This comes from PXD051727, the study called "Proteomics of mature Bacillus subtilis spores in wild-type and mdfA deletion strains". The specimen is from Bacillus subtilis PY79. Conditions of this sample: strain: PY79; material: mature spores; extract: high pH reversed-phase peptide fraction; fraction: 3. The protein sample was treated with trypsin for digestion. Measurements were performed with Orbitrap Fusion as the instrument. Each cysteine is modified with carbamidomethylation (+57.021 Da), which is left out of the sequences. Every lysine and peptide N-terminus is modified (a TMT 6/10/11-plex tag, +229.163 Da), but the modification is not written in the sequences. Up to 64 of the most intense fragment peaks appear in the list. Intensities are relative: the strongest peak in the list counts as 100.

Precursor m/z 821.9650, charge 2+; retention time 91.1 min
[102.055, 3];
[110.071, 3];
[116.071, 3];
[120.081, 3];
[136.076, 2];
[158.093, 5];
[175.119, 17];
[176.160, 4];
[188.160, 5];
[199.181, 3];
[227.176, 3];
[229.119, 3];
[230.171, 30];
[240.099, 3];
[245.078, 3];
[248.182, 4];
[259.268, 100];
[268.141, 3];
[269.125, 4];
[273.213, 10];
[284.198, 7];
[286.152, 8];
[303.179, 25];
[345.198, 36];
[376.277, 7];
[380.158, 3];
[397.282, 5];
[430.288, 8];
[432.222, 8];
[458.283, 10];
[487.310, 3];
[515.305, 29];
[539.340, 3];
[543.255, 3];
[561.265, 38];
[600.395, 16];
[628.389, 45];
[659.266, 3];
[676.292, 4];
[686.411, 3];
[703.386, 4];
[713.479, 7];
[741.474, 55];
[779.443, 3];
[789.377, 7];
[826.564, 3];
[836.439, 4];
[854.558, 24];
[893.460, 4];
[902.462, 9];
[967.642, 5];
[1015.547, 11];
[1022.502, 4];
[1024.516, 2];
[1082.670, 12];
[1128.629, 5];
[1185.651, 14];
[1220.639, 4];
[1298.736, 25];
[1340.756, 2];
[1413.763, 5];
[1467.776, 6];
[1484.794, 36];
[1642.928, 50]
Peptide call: DLGLLIIDEEQR
Confidence: near certain
Elemental formula: C69[13C]4H124N17[15N]O24
Calculated monoisotopic mass: 1641.9140 Da
Mass error: +0.9 ppm
Explained intensity: 70%
Bonds covered: 11 of 11
Source protein: Transcription-repair-coupling factor (mfd, P37474)
Residues: 745-756
Taxon: Bacillus subtilis
Measured neutral mass: 1641.915 Da
Ion assignments: 102.06 -> Imm-E | 158.09 -> y1-17 | 175.12 -> y1 | 199.18 -> internal LL-28 | 227.18 -> internal LL | 229.12 -> internal ID | 230.17 -> whole tag | 245.08 -> internal DE | 284.20 -> internal LGL | 286.15 -> y2-17 | 303.18 -> y2 | 345.20 -> b1 | 397.28 -> internal LGLL | 430.29 -> a2 | 432.22 -> y3 | 458.28 -> b2 | 487.31 -> a3 | 515.31 -> b3 | 543.26 -> y4-18 | 561.27 -> y4 | 600.40 -> a4 | 628.39 -> b4 | 659.27 -> y5-17 | 676.29 -> y5 | 713.48 -> a5 | 741.47 -> b5 | 789.38 -> y6 | 826.56 -> a6 | 854.56 -> b6 | 902.46 -> y7 | 967.64 -> b7 | 1015.55 -> y8 | 1082.67 -> b8 | 1128.63 -> y9 | 1185.65 -> y10 | 1298.74 -> y11 | 1340.76 -> b10 | 1642.93 -> parent
Probable second peptide in the scan: YVNTEGEQEAVDTLFYK (3+), giving 376.28 -> y1 | 539.34 -> y2 | 686.41 -> y3 | 836.44 -> b5 | 893.46 -> b6 | 1022.50 -> b7